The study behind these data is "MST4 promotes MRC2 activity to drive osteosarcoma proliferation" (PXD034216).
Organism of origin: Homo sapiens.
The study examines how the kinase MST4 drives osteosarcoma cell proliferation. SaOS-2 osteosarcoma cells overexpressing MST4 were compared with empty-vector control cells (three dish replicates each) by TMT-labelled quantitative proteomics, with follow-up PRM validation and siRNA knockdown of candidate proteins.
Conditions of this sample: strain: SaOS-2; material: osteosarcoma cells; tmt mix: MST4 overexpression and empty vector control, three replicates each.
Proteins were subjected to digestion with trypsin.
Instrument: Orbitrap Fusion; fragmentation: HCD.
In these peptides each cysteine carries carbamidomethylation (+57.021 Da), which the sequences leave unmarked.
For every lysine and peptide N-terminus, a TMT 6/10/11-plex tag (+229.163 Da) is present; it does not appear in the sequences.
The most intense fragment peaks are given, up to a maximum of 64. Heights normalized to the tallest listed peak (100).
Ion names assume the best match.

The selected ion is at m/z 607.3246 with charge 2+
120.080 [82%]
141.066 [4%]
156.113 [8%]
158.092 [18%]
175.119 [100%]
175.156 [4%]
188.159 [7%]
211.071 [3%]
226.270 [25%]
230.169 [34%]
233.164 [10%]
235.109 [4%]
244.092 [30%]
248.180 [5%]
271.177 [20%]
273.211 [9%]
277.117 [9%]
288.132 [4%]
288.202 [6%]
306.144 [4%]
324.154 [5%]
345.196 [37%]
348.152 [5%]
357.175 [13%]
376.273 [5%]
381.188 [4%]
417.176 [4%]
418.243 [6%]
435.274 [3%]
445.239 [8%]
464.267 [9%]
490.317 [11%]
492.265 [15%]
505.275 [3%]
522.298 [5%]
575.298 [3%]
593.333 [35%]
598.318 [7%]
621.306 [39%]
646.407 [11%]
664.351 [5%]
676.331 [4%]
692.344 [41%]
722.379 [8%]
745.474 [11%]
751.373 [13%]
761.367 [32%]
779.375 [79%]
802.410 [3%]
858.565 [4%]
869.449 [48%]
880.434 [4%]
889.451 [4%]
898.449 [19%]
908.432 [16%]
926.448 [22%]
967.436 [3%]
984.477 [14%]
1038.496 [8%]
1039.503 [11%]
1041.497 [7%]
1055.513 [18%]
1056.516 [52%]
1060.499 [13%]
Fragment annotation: {"175.119": "y1 +R", "288.202": "y2 +I", "435.274": "y3 +F", "522.298": "y4 +S", "593.333": "y5 +A", "722.379": "y6 +E", "869.449": "y7 +F", "345.196": "b1 +D", "492.265": "b2 +F", "621.306": "b3 +E", "692.344": "b4 +A", "779.375": "b5 +S", "926.448": "b6 +F", "158.092": "y1-17", "271.177": "y2-17", "418.243": "y3-17", "505.275": "y4-17", "761.367": "b5-18", "908.432": "b6-18", "464.267": "a2", "664.351": "a4", "898.449": "a6", "598.318": "precursor-18^2", "235.109": "int SF", "277.117": "int FE", "288.132": "int ASF-18", "306.144": "int ASF", "348.152": "int FEA", "120.080": "imm(F)", "230.169": "tag ion"}
Assignment: DFEASFIR
Confidence: 99%
Also possible: n/a
Chemical formula: C53[13C]4H85N12[15N]O16
Calculated mass: 1212.6342 Da
Precursor mass error: +0.4 ppm
Intensity explained: 68%
Bonds covered: 7 of 7
Species: Homo sapiens
Order taken from the database: none